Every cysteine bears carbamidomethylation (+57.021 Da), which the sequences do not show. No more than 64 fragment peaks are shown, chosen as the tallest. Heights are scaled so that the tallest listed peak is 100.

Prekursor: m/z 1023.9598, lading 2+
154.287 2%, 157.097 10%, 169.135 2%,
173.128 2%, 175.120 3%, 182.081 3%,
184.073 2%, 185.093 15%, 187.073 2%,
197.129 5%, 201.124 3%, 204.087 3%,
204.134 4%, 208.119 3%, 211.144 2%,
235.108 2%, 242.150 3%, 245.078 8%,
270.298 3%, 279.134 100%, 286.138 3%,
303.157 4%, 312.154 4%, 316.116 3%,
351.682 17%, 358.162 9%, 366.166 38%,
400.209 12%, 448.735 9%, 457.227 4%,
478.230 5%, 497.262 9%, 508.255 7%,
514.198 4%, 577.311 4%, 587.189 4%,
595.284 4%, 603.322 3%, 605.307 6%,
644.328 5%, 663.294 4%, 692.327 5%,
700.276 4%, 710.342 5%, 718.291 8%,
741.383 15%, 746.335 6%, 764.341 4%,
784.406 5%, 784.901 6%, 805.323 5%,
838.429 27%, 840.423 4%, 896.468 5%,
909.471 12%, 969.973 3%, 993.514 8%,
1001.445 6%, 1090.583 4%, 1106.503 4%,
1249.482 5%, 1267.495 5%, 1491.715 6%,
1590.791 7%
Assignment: EGEFSLTGSDDEITSISPY
Conf.: 0.99
Mods: none
Molecular formula: C88H131N19O37
Backbone bonds with an ion: 9 of 18
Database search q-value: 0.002
Precursor neutral mass: 2045.905 Da
Interpreted peaks: 182.081 -> y1+, 279.134 -> y2+, 366.166 -> y3+, 909.471 -> y8+, 187.073 -> b2+, 316.116 -> b3+, 663.294 -> b6+, 764.341 -> b7+, 1267.495 -> b12+, 746.335 -> b7-H2O+, 1249.482 -> b12-H2O+, 358.162 -> internal DEI

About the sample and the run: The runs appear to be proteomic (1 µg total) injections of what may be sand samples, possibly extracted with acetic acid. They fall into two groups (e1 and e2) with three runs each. Proteins were cut into peptides with trypsin. Which fragmentation method? HCD.